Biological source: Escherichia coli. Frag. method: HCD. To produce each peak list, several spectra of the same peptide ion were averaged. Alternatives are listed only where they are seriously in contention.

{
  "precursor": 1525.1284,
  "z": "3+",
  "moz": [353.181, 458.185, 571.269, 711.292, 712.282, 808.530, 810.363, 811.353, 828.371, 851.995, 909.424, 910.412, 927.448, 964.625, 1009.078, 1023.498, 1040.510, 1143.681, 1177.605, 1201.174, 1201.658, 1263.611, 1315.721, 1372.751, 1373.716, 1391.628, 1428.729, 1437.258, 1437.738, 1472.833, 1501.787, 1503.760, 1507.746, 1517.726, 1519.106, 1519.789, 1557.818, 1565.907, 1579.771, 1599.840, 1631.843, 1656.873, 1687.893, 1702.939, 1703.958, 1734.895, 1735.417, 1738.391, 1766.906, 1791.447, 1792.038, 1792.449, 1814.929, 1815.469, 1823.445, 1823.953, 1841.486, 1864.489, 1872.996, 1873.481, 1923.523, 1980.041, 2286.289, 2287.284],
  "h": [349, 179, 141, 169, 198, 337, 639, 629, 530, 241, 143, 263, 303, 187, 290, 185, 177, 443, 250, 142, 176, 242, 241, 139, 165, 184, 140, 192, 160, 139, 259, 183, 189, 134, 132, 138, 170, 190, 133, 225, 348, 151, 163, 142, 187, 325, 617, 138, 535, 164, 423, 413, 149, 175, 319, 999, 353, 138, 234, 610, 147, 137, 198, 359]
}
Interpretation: EQLEDNVVLGTLM[Oxidation]LEQ[Deamidated]DEVDGLVSGAVHTTANTIRPPLQLIK, fair; EQLEDNVVLGTLM[Oxidation]LEQDEVDGLVSGAVHTTAN[Deamidated]TIRPPLQLIK, speculative
The fragments leave the site open.
Protein match: Phosphate acetyltransferase (pta, P0A9M8); Residues: 488-529; Organism: Escherichia coli
Assigned peaks for the leading candidate: 353.181: b3-H2O+ | 458.185: internal-EDNV | 711.292: b6-H2O+ | 712.282: b6-NH3+ | 808.530: y7+ | 810.363: b7-H2O+ | 811.353: b7-NH3+ | 828.371: b7+ | 851.995: y15++ | 909.424: b8-H2O+ | 910.412: b8-NH3+ | 927.448: b8+ | 964.625: y8+ | 1009.078: y19++ | 1023.498: b9-NH3+ | 1040.510: b9+ | 1143.681: y22++ | 1201.174: y23++ | 1201.658: y23++ isotope | 1372.751: y26++ | 1428.729: y27-NH3++ | 1437.258: y27++ | 1437.738: y27++ isotope | 1501.787: y28++ | 1519.106: p-H2O+++ | 1565.907: y14+ | 1599.840: y30-CH4SO++ | 1631.843: y30++ | 1702.939: y15+ | 1703.958: y15+ isotope | 1814.929: y34-H2O++ | 1815.469: y34-NH3++ | 1823.953: y34++ | 1841.486: y35-CH4SO++ | 1864.489: y35-H2O++ | 1873.481: y35++ | 1980.041: y37++ | 2286.289: y22+ | 2287.284: y22+ isotope